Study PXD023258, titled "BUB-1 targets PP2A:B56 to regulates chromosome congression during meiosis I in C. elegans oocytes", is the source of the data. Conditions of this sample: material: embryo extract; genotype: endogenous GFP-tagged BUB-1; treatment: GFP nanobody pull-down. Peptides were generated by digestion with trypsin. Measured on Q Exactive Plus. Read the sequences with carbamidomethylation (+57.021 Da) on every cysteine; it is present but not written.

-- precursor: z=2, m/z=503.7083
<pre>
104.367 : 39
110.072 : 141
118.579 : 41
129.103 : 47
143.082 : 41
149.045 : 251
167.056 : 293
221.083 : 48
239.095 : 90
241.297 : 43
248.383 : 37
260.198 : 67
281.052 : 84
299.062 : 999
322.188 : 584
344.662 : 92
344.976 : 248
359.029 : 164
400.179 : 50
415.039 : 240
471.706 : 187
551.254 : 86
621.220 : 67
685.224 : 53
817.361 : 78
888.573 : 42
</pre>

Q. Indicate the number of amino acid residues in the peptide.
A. The peptide has 7 residues.

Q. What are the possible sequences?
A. [Acetyl]-M[Oxidation]EHNDFR
Assignment confidence: 99%
Lower-ranked matches: none found

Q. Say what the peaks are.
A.
322.188 y2
551.254 y4
344.662 y5(2+)
817.361 y6
685.224 b5
400.179 y6-H2O(2+)
471.706 prec-CH4SO(2+)
110.072 immonium H